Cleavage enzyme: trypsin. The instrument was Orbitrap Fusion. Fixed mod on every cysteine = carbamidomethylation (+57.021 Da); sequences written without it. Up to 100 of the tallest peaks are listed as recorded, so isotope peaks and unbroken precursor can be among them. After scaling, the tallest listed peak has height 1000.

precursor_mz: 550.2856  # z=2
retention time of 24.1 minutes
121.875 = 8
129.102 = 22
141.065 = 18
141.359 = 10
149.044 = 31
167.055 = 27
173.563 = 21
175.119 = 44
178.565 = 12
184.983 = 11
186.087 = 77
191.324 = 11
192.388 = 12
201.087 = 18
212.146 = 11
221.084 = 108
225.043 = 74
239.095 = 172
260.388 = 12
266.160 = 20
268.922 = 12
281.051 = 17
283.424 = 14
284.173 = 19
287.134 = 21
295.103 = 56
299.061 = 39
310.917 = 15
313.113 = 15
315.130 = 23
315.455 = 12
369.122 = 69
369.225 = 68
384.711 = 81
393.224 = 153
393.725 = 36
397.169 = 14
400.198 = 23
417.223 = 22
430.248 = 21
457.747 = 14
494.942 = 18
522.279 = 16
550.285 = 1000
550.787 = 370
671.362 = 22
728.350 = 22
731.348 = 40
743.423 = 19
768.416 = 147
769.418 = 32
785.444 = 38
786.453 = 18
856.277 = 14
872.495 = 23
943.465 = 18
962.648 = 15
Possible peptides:
- GGAEPYRPPR | 90%
Modified residues: none
Precursor error: -0.4 ppm
Matched intensity: 67%
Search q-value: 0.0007
Measured neutral mass: 1098.557 Da
Interpreted peaks: 175.119 is y1+, 369.225 is y3+, 785.444 is y6+, 393.224 is y6++, 457.747 is y7++, 186.087 is b3+, 315.130 is b4+, 731.348 is b7+, 671.362 is y5-NH3+, 768.416 is y6-NH3+, 384.711 is y6-NH3++, 287.134 is a4+, 550.285 is precursor++, 417.223 is PYR internal, 393.725 is y6++ isotope, 550.787 is precursor++ isotope, 769.418 is y6-NH3+ isotope, 786.453 is y6+ isotope